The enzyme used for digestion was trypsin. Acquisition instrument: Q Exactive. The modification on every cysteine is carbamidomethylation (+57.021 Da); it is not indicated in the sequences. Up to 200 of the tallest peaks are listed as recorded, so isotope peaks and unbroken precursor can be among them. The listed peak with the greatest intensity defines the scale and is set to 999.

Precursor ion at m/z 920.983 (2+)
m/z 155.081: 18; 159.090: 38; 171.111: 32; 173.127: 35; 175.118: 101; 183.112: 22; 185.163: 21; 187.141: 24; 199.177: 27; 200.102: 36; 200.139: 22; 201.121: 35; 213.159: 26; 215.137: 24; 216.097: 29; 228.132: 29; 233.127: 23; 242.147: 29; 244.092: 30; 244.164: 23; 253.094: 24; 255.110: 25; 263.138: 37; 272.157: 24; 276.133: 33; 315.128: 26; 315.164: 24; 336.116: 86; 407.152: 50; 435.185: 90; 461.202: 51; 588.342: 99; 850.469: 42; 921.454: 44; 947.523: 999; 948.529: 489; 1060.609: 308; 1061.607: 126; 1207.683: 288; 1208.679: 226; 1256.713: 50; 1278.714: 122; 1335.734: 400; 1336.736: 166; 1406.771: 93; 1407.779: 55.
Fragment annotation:
* 175.118 = y1
* 588.342 = y6
* 850.469 = y8
* 947.523 = y9
* 1060.609 = y10
* 1207.683 = y11
* 1278.714 = y12
* 1335.734 = y13
* 1406.771 = y14
* 435.185 = b4
* 173.127 = int. VT-CO
* 183.112 = int. VT-H2O
* 200.102 = int. AGA
* 201.121 = int. VT
* 216.097 = int. TGG
* 244.092 = int. DAG
* 263.138 = int. YV
* 276.133 = int. GAF
* 315.128 = int. DAGA
* 315.164 = int. VTGG
* 336.116 = int. GYD
* 407.152 = int. GYDA
* 948.529 = y9 iso1
* 1061.607 = y10 iso1
* 1208.679 = y11 iso1
* 1336.736 = y13 iso1
* 1407.779 = y14 iso1
Best hit: VGYDAGAFLPYVTGGVVR
Match confidence: 99%
Next best: nothing close
Mods: none; Monoisotopic mass: 1839.9519 Da; Explained intensity: 88%; Bonds covered: 9 of 17; Order taken from the database: V1-D4, Y11-V12, T13-V17